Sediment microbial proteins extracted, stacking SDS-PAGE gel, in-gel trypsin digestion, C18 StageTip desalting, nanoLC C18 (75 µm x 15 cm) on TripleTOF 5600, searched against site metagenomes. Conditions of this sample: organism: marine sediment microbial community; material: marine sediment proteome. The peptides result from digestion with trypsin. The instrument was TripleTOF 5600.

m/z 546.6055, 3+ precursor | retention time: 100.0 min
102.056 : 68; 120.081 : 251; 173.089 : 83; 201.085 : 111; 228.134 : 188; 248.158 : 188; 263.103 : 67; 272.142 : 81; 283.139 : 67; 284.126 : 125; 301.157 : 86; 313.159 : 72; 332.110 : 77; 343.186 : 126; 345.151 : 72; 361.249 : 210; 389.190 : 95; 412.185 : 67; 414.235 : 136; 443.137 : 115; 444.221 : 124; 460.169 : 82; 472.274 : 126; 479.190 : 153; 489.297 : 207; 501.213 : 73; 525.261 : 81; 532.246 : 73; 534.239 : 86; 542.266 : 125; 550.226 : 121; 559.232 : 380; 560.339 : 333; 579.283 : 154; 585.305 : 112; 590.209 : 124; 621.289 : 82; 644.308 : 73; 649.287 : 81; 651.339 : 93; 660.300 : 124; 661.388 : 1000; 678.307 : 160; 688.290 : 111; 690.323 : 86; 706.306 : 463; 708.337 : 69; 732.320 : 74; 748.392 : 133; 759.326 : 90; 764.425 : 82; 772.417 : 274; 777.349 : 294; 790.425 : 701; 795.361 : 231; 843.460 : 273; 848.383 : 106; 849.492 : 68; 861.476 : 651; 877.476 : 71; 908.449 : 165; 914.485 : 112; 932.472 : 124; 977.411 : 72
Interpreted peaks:
mz,ion
102.056,imm. E
120.081,imm. F
201.085,int. AE
228.134,b2
248.158,y2
263.103,int. DF
332.110,int. DTD
361.249,y3
414.235,int. TAQL
460.169,int. QDTD
472.274,y4-NH3
489.297,y4
559.232,b5
560.339,y5
661.388,y6
678.307,a6
688.290,b6-H2O
706.306,b6
759.326,b7-H2O
772.417,y7-H2O
777.349,b7
790.425,y7
843.460,y8-H2O
848.383,b8
861.476,y8
914.485,y9-H2O
977.411,b9
Rank 1: VQDTDFAAETAQLTK, 99%
Modified residues: none; Chemical formula: C70H112N18O27; Theoretical neutral mass: 1636.7944 Da; Share of listed intensity explained: 64%; Cleavages seen: 10 of 14; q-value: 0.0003; Measured neutral mass: 1636.795 Da; Order not fixed by the main ion series: V1-Q2, D3-D5, T14-K15